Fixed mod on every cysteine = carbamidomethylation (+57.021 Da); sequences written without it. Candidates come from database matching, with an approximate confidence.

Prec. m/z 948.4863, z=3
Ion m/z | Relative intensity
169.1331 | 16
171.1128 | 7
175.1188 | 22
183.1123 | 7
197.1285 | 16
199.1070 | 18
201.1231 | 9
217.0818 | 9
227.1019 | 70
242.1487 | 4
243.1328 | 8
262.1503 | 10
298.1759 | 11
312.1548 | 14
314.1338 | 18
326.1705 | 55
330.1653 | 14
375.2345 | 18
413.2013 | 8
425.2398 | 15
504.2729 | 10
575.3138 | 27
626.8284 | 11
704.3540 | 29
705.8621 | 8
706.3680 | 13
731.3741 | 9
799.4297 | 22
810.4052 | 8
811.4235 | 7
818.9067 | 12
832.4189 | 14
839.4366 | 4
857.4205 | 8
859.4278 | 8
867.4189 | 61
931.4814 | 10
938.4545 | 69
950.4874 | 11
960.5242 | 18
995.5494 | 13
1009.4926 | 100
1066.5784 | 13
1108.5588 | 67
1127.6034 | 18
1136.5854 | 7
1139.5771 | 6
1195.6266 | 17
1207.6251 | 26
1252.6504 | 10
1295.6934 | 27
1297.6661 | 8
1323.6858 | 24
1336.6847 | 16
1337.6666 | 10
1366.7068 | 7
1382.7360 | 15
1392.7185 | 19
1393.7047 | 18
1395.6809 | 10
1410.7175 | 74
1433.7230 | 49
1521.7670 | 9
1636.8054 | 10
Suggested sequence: LSELEARPVAEGASPEVVAAYEAELSR
Conf.: 99%
Elemental formula: C123H199N33O44
Theoretical neutral mass: 2842.4349 Da
Backbone bonds with an ion: 21 of 26
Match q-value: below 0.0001
Species: Ruegeria pomeroyi
Observed mass: 2842.437 Da
Order not shown by the fragments: L1-S2, L4-E5, A6-R7, P8-V9, P15-E16
Annotated peaks:
y1 +R: 175.1188
y2 +S: 262.1503
y3 +L: 375.2345
y4 +E: 504.2729
y5 +A: 575.3138
y6 +E: 704.3540
y7 +Y: 867.4189
y8 +A: 938.4545
y9 +A: 1009.4926
y10 +V: 1108.5588
y11 +V: 1207.6251
y13 +PE: 1433.7230
y22 2+: 1136.5854
b2 +LS: 201.1231
b3 +E: 330.1653
b7: 799.4297
b9 +PV: 995.5494
b10 +A: 1066.5784
b11 +E: 1195.6266
b12 +G: 1252.6504
b12 2+: 626.8284
b13 +A: 1323.6858
b14 +S: 1410.7175
b14 2+: 705.8621
b16 +PE: 1636.8054
b16 2+: 818.9067
b2-H2O: 183.1123
b3-H2O: 312.1548
b4-H2O: 425.2398
b14-H2O: 1392.7185
a13: 1295.6934
int(PV-CO): 169.1331
int(VA): 171.1128
int(PV): 197.1285
int(PE-CO): 199.1070
int(SE): 217.0818
int(PE): 227.1019
int(VAA): 242.1487
int(EL): 243.1328
int(SPE): 314.1338
int(PEV): 326.1705
int(SPEV): 413.2013
b14 2+ iso1: 706.3680

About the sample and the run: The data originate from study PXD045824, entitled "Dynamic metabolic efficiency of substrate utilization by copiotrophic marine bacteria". Species listed for the study: Alteromonas macleodii and Ruegeria pomeroyi DSS-3. Experimental condition: strain: DSS-3; material: cells; medium: acetate. Protease used: trypsin. Note that the instrument was Orbitrap Fusion.